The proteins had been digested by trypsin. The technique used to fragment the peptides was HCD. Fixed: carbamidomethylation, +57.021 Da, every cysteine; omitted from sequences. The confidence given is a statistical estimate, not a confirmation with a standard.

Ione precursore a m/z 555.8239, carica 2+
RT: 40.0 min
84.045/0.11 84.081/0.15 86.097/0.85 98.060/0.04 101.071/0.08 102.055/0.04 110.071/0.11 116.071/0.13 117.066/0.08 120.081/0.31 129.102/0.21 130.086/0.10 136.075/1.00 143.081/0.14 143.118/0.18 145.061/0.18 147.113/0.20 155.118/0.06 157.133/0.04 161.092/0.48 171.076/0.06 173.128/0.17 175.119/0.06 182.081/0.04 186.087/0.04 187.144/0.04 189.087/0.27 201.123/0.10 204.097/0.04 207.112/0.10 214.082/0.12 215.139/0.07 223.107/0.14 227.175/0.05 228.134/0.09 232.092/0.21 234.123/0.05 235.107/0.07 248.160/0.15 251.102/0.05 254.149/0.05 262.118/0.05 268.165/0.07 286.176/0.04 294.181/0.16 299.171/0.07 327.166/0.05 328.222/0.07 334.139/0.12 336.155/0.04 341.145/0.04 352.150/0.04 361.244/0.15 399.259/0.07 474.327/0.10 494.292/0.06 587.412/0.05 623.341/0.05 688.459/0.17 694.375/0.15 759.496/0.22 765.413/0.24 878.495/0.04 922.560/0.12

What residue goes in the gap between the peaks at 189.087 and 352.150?
A gap of 163.063 fits tyrosine (Y), residue mass 163.063.

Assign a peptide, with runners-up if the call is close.
TSYATIILTK
Assignment confidence: very strong, 99%

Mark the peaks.
84.081  imm. K-NH3
86.097  imm. L/I
129.102  y1-H2O+
130.086  y1-NH3+
136.075  imm. Y
147.113  y1+
161.092  a2+
171.076  b2-H2O+
187.144  int. TI-CO
189.087  b2+
207.112  int. YA-CO
215.139  int. TI
223.107  int. SY-CO
227.175  int. II
235.107  int. YA
248.160  y2+
251.102  int. SY
268.165  int. ATI-H2O
286.176  int. ATI
328.222  int. TII
334.139  b3-H2O+
336.155  int. YAT
352.150  b3+
361.244  y3+
399.259  int. ATII
474.327  y4+
587.412  y5+
688.459  y6+
759.496  y7+
922.560  y8+